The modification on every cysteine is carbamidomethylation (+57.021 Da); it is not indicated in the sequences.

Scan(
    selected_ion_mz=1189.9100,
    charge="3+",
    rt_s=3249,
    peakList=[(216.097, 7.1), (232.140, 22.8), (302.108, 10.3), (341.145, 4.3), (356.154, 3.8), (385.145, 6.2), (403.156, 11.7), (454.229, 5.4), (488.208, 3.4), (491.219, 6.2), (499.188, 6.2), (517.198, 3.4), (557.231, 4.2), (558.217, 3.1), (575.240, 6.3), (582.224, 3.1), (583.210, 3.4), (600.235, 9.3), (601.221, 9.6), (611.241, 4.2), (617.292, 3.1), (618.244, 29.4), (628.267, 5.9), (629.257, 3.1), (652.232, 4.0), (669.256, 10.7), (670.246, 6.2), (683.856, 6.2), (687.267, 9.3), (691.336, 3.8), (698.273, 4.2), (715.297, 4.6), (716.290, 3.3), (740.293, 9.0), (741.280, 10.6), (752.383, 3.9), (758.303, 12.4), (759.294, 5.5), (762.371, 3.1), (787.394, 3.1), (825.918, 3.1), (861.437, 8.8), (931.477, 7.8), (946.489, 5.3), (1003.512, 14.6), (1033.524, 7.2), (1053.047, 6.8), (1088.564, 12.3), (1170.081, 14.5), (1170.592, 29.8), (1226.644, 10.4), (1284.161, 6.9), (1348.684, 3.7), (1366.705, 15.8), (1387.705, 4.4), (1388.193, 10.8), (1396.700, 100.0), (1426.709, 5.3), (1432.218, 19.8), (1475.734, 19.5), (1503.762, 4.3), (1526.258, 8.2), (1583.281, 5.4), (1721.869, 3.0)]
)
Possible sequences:
  [+43.0058]-SNGTNTSAPQDIYAVNGIAFHPVHGTLATVGSDGR	confident
Mods: carbamylation on the N-terminus
Chemical formula: C152H235N47O53
Calculated mass: 3566.7138 Da
Precursor error: -1.6 ppm
Protein: mRNA export factor RAE1 (RAE1, P78406)
Species: Homo sapiens
Precursor neutral mass: 3566.708 Da
What each peak is:
y2 232.140
y5 491.219
y7 691.336
y8 762.371
y11 1033.524
y12 1170.592
y14 1366.705
y14++ 683.856
y15 1503.762
y15++ 752.383
y16++ 825.918
y17 1721.869
y17++ 861.437
y19++ 946.489
y20++ 1003.512
y21++ 1053.047
y22++ 1088.564
y24++ 1226.644
y25++ 1284.161
y27++ 1396.700
y28++ 1432.218
y29++ 1475.734
y30++ 1526.258
y31++ 1583.281
b3 302.108
b4 403.156
b5 517.198
b6 618.244
y14-H2O 1348.684
y27-H2O++ 1387.705
y27-NH3++ 1388.193
b4-H2O 385.145
b5-H2O 499.188
b6-H2O 600.235
b6-NH3 601.221
b7-H2O 687.267
b8-H2O 758.303
b8-NH3 759.294
int TN 216.097
int PQD 341.145
int PQDI 454.229
int PQDIY 617.292

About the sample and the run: The sample under study is from Homo sapiens. Proteins were subjected to digestion with trypsin. Spectra were acquired by HCD fragmentation.